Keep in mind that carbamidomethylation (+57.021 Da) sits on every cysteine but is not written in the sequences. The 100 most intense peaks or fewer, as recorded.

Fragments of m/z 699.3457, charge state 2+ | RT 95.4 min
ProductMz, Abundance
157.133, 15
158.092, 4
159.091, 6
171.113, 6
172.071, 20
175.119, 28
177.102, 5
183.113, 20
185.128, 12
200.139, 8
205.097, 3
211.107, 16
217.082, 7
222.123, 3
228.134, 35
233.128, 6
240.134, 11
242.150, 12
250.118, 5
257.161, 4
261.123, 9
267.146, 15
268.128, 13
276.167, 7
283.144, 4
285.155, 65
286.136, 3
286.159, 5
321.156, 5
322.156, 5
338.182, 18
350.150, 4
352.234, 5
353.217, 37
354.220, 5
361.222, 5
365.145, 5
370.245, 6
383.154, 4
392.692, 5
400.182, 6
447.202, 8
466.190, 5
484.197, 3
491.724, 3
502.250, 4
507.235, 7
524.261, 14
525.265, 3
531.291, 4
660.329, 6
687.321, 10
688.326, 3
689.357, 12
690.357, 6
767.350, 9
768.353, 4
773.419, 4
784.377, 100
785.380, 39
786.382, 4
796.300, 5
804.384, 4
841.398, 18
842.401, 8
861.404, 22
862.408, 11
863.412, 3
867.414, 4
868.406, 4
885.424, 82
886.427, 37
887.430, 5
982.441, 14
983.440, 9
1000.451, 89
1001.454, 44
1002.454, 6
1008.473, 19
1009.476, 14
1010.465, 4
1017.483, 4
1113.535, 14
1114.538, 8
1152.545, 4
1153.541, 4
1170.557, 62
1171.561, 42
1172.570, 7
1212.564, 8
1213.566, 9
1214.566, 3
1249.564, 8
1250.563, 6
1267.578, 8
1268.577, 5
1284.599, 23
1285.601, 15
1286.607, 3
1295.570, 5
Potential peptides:
  INGLDTPYWYR | 99%
Modifications: none
Theoretical neutral mass: 1396.6776 Da
Explained intensity: 73%
Backbone bonds with an ion: 10 of 10
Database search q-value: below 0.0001
From protein: L-malyl-CoA/beta-methylmalyl-CoA lyase (mclA, Q5LMF5)
Organism: Ruegeria pomeroyi
Precursor neutral mass: 1396.677 Da
Residues the ladder does not order: none
Explained peaks: 784.38 -> y(5), 1000.45 -> y(7), 885.42 -> y(6), 285.16 -> b(3), 1170.56 -> y(9), 1001.45 -> y(7) isotope, 1171.56 -> y(9) isotope, 785.38 -> y(5) isotope, 886.43 -> y(6) isotope, 228.13 -> b(2), 175.12 -> y(1), 1284.60 -> y(10), 172.07 -> NG internal, 338.18 -> y(2), 211.11 -> b(2)-NH3, 1285.60 -> y(10) isotope, 267.15 -> b(3)-H2O, 982.44 -> y(7)-H2O, 1113.54 -> y(8), 524.26 -> y(3), 268.13 -> b(3)-NH3, 687.32 -> y(4), 767.35 -> y(5)-NH3, 983.44 -> y(7)-H2O isotope, 261.12 -> PY internal, 200.14 -> a(2), 1114.54 -> y(8) isotope, 447.20 -> PYW internal, 1267.58 -> y(10)-NH3, 1172.57 -> y(9) 2nd isotope, 507.24 -> y(3)-NH3, 217.08 -> DT internal, 1002.45 -> y(7) 2nd isotope, 233.13 -> PY-CO internal, 171.11 -> GL internal, 400.18 -> NGLD internal, 159.09 -> immonium W, 286.16 -> b(3) isotope, 321.16 -> y(2)-NH3, 887.43 -> y(6) 2nd isotope, 392.69 -> y(5)++, 322.16 -> YW-CO internal, 1268.58 -> y(10)-NH3 isotope, 786.38 -> y(5) 2nd isotope, 350.15 -> YW internal, 868.41 -> y(6)-NH3, 158.09 -> y(1)-NH3, 1152.55 -> y(9)-H2O, 257.16 -> a(3), 1153.54 -> y(9)-H2O isotope, 768.35 -> y(5)-NH3 isotope, 867.41 -> y(6)-H2O, 688.33 -> y(4) isotope, 491.72 -> y(7)-H2O++, 525.27 -> y(3) isotope, 1286.61 -> y(10) 2nd isotope

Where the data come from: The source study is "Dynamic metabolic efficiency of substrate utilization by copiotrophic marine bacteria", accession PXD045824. Species in the dataset: Alteromonas macleodii and Ruegeria pomeroyi DSS-3. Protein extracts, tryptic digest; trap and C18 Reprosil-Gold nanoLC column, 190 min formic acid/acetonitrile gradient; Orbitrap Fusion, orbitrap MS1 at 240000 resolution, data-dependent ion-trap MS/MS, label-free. Sample conditions: strain: DSS-3; material: cells; medium: glucose + acetate. Protease used: trypsin. Data were collected on Orbitrap Fusion.